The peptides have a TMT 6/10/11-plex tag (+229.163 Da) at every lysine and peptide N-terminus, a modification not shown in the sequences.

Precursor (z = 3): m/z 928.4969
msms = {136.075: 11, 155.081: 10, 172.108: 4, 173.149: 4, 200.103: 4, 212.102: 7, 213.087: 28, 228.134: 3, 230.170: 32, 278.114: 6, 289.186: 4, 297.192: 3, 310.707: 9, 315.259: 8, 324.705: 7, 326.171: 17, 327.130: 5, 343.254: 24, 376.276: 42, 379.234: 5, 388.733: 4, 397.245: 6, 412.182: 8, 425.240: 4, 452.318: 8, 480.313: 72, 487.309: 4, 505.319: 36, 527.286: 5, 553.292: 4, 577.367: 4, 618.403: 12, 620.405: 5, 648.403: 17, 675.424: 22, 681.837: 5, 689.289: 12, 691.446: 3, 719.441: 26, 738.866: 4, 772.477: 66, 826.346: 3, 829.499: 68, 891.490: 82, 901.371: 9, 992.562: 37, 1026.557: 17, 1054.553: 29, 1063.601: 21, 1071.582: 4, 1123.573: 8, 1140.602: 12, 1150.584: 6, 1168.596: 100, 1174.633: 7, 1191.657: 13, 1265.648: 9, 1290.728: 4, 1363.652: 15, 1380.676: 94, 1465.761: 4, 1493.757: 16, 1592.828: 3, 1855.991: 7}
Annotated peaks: 376.276 y1; 505.319 y2; 618.403 y3; 675.424 y4; 772.477 y5; 829.499 y6; 992.562 y7; 1063.601 y8; 1191.657 y9; 1290.728 y10; 343.254 b1; 480.313 b2; 577.367 b3; 289.186 b3(2+); 648.403 b4; 324.705 b4(2+); 719.441 b5; 388.733 b6(2+); 891.490 b7; 1054.553 b8; 1168.596 b9; 1265.648 b10; 1380.676 b11; 1493.757 b12; 1592.828 b13; 487.309 y2-H2O; 1174.633 y9-NH3; 1150.584 b9-H2O; 1363.652 b11-NH3; 681.837 b11-H2O(2+); 738.866 b12-NH3(2+); 315.259 a1; 452.318 a2; 620.405 a4; 691.446 a5; 1026.557 a8; 1140.602 a9; 1465.761 a12; 155.081 internal GP; 172.108 internal QA-CO; 200.103 internal QA; 212.102 internal NP; 213.087 internal PD; 228.134 internal VQ; 278.114 internal YN; 326.171 internal PDL; 327.130 internal NPD; 412.182 internal PAAGD; 425.240 internal PDLV; 136.075 Imm-Y; 230.170 whole tag
Best hit: IHPAAGDYNPDLVQAYGPGLEK
Certainty: very strong, 99%
Explained intensity: 93%
Bonds covered: 21 of 21
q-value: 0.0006
Protein's organism: Canis lupus
Observed mass: 2782.469 Da
Termini: one end was not made by the enzyme
Order not fixed by the main ion series: none

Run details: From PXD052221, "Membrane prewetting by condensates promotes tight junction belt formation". Organism(s): Canis lupus familiaris. The digesting enzyme was trypsin. Acquisition was done on Orbitrap Fusion Lumos.